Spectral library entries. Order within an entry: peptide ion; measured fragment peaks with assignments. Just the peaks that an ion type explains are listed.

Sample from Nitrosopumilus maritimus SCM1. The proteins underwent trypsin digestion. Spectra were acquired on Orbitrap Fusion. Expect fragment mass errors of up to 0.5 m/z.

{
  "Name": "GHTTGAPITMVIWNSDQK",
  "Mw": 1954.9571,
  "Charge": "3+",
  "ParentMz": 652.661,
  "peakList": [[159.15, 159, "W immonium"], [195.10, 136, "b2"], [275.21, 225, "y2"], [311.70, 245, "b7 2+"], [390.24, 179, "y3"], [409.76, 390, "b9-H2O 2+"], [418.74, 264, "b9 2+"], [475.26, 238, "b10-H2O 2+"], [477.29, 283, "y4"], [525.32, 583, "b6"], [526.35, 172, "b6 iso1"], [591.30, 420, "y5"], [592.30, 149, "y5 iso1"], [735.45, 262, "b8"], [760.40, 161, "y6-NH3"], [777.40, 999, "y6"], [818.48, 459, "b9-H2O"], [819.49, 244, "b9-H2O iso1"], [836.48, 444, "b9"], [837.42, 139, "b9 iso1"], [890.50, 864, "y7"], [891.52, 440, "y7 iso1"], [905.51, 130, "b17 2+"], [967.54, 395, "b10"], [968.52, 252, "b10 iso1"], [989.55, 418, "y8"], [990.55, 240, "y8 iso1"], [1066.56, 325, "b11"], [1067.57, 156, "b11 iso1"], [1120.62, 168, "y9"], [1221.65, 131, "y10"]]
}
Posterior probability: 0.99

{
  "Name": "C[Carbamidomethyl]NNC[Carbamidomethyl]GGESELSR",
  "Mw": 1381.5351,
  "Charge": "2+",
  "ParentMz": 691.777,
  "peakList": [[133.03, 327, "a1"], [175.15, 97, "y1"], [257.17, 53, "b2-H2O"], [258.17, 179, "b2-NH3"], [262.23, 238, "y2"], [275.19, 452, "b2"], [372.20, 200, "b3-NH3"], [375.30, 181, "y3"], [389.23, 259, "b3"], [390.18, 56, "b3 iso1"], [504.38, 109, "y4"], [532.21, 77, "b4-NH3"], [549.26, 124, "b4"], [554.84, 49, "y10 2+"], [591.41, 358, "y5"], [592.39, 88, "y5 iso1"], [682.83, 136, "p-H2O 2+"], [720.41, 125, "y6"], [777.45, 290, "y7"], [778.39, 89, "y7 iso1"], [834.48, 999, "y8"], [835.44, 362, "y8 iso1"], [994.48, 591, "y9"], [995.46, 275, "y9 iso1"], [1091.50, 113, "y10-NH3"], [1092.51, 61, "y10-NH3 iso1"], [1108.54, 550, "y10"], [1109.54, 295, "y10 iso1"]]
}
Posterior probability: 0.99

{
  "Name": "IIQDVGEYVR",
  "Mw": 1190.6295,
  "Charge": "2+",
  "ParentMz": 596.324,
  "peakList": [[136.09, 130, "Y immonium"], [175.08, 121, "y1"], [199.17, 756, "a2"], [227.20, 304, "b2"], [437.25, 222, "y3"], [470.29, 173, "b4"], [623.38, 567, "y5"], [624.39, 219, "y5 iso1"], [722.44, 319, "y6"], [837.48, 692, "y7"], [838.45, 285, "y7 iso1"], [948.49, 140, "y8-NH3"], [965.52, 999, "y8"], [966.51, 544, "y8 iso1"]]
}
Posterior probability: 0.99

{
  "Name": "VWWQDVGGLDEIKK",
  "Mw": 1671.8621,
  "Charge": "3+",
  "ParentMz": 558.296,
  "peakList": [[130.15, 182, "y1-NH3"], [147.10, 261, "y1"], [159.04, 658, "W immonium"], [258.17, 701, "a2"], [275.23, 237, "y2"], [286.13, 488, "b2"], [373.22, 269, "y6 2+"], [388.37, 204, "y3"], [430.30, 530, "y8 2+"], [472.34, 232, "b3"], [517.35, 251, "y4"], [601.24, 203, "y11 2+"], [632.43, 198, "y5"], [694.37, 895, "y12 2+"], [715.32, 328, "b5"], [859.57, 999, "y8"], [860.49, 376, "y8 iso1"], [1073.61, 654, "y10"], [1074.64, 519, "y10 iso1"]]
}
Posterior probability: 0.99

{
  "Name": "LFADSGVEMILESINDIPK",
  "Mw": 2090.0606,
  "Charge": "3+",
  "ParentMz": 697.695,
  "peakList": [[147.01, 157, "y1"], [226.14, 161, "y2-H2O"], [227.16, 190, "y2-NH3"], [233.23, 458, "a2"], [243.12, 312, "b2-H2O"], [244.16, 999, "y2"], [261.14, 309, "b2"], [357.17, 186, "y3"], [586.35, 308, "y5"], [672.33, 221, "b7-H2O"], [786.44, 795, "y7"], [787.44, 159, "y7 iso1"], [801.36, 158, "b8-H2O or b15-H2O 2+"], [819.40, 828, "b8"], [820.50, 212, "b8 iso1"], [915.48, 790, "y8"], [916.48, 436, "y8 iso1"], [932.43, 245, "b9-H2O"], [950.48, 544, "b9"], [951.54, 186, "b9 iso1"], [1028.58, 677, "y9"], [1029.54, 284, "y9 iso1"], [1063.48, 310, "b10"]]
}
Posterior probability: 0.99

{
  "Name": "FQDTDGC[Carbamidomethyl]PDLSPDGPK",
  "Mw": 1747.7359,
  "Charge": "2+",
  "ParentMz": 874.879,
  "peakList": [[244.14, 353, "y2"], [276.10, 831, "b2"], [301.14, 364, "y3"], [391.26, 288, "b3"], [416.35, 242, "y4"], [513.30, 700, "y5"], [600.34, 362, "y6"], [607.23, 267, "b5"], [713.45, 274, "y7"], [925.48, 999, "y9"]]
}
Posterior probability: 0.99